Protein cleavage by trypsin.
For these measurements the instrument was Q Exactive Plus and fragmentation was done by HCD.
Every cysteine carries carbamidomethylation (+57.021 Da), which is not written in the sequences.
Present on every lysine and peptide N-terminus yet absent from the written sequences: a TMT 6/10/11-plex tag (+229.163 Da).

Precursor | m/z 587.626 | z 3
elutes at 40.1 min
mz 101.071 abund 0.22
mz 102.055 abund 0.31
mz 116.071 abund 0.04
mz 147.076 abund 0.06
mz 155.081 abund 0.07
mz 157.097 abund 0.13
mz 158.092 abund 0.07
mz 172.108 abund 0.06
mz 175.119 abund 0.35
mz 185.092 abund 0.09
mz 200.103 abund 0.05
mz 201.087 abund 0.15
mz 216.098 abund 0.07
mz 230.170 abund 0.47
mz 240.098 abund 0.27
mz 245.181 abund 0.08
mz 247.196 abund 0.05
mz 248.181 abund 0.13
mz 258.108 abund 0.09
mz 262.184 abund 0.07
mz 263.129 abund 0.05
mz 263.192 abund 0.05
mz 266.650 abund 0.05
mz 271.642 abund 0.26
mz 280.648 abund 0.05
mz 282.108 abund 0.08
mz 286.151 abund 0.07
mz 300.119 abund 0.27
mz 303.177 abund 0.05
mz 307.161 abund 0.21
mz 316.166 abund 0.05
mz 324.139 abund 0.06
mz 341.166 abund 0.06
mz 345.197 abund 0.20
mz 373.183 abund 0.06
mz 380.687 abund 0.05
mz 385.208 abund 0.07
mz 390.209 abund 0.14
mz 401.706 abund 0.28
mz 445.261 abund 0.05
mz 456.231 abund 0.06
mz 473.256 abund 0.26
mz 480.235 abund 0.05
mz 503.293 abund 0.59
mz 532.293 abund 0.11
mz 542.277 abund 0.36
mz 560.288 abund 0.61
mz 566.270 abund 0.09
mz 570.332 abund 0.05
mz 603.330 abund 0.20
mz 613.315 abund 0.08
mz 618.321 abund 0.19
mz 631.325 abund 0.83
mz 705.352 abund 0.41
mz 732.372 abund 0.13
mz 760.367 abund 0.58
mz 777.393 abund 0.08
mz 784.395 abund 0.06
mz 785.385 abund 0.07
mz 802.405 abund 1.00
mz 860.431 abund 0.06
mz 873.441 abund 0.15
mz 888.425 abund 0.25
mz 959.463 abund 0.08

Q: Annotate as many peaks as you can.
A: {"101.071": "Q immonium", "102.055": "E immonium", "157.097": "int PS-CO", "158.092": "y1-NH3", "172.108": "int QA-CO", "175.119": "y1", "185.092": "int PS", "200.103": "int QA", "201.087": "int AE", "216.098": "int QS", "230.170": "intact tag", "240.098": "int EQ-H2O", "258.108": "int EQ", "282.108": "int PSD-H2O", "286.151": "y2-NH3", "300.119": "int PSD", "303.177": "y2", "345.197": "b1", "373.183": "y3-NH3", "390.209": "y3", "401.706": "y7++", "445.261": "a2", "456.231": "b2-NH3", "473.256": "b2", "503.293": "y4", "532.293": "a3", "542.277": "b3-H2O", "560.288": "b3", "603.330": "a4", "613.315": "b4-H2O", "618.321": "y5", "631.325": "b4", "705.352": "y6", "732.372": "a5", "760.367": "b5", "784.395": "y7-H2O", "785.385": "y7-NH3", "802.405": "y7", "860.431": "a6", "873.441": "y8", "888.425": "b6", "959.463": "b7"}

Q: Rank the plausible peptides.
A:
  DQSAEQAPSDLSQR - 99%

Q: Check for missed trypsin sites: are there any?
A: No missed sites.

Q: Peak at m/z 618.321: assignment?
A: At m/z 618.321 the ion is y5, which denotes the last 5 residues (DLSQR), charge 1+.

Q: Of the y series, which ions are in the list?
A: y1, y2, y3, y4, y5, y6, y7 and y8.

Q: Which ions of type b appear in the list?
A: b1, b2, b3, b4, b5, b6 and b7.